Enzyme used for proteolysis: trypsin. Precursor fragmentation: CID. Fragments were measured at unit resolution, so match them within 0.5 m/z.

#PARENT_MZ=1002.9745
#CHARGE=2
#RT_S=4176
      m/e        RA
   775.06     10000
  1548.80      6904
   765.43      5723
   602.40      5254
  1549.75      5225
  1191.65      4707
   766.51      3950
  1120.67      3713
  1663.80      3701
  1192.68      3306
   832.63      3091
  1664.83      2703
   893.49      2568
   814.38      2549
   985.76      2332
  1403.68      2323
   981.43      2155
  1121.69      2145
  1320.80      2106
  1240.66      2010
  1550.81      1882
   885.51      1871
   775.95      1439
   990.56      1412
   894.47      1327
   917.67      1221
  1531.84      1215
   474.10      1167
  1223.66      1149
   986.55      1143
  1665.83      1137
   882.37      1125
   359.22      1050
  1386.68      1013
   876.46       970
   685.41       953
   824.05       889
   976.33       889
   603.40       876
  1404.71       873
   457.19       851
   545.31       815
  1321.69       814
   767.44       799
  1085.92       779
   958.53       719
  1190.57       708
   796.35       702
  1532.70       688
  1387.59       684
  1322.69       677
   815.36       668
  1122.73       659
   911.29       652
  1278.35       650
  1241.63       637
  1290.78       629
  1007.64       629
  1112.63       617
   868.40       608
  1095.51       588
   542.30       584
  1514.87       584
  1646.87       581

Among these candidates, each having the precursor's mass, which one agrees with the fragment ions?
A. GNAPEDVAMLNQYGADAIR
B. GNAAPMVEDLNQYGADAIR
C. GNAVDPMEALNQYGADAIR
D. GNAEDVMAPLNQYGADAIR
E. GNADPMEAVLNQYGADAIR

GNAVDPMEALNQYGADAIR, candidate C.

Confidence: near certain
Identified fragments: {"359.22": "y3", "457.19": "b5", "545.31": "y5", "602.40": "y6", "603.40": "y6 13C", "685.41": "b7", "765.43": "y7", "775.06": "y14(2+)", "796.35": "b8-H2O", "814.38": "b8", "815.36": "b8 13C", "832.63": "y15(2+)", "868.40": "b9-NH3", "876.46": "y8-NH3", "885.51": "b9", "893.49": "y8", "894.47": "y8 13C", "917.67": "y17(2+)", "981.43": "b10-NH3", "990.56": "y9-NH3", "1007.64": "y9", "1095.51": "b11-NH3", "1112.63": "b11", "1120.67": "y10", "1121.69": "y10 13C", "1191.65": "y11", "1192.68": "y11 13C", "1223.66": "b12-NH3", "1240.66": "b12", "1241.63": "b12 13C", "1320.80": "y12", "1321.69": "y12 13C", "1386.68": "b13-NH3", "1387.59": "b13-NH3 13C", "1403.68": "b13", "1404.71": "b13 13C", "1531.84": "b15 or y14-NH3", "1548.80": "y14", "1549.75": "y14 13C", "1663.80": "y15", "1664.83": "y15 13C"}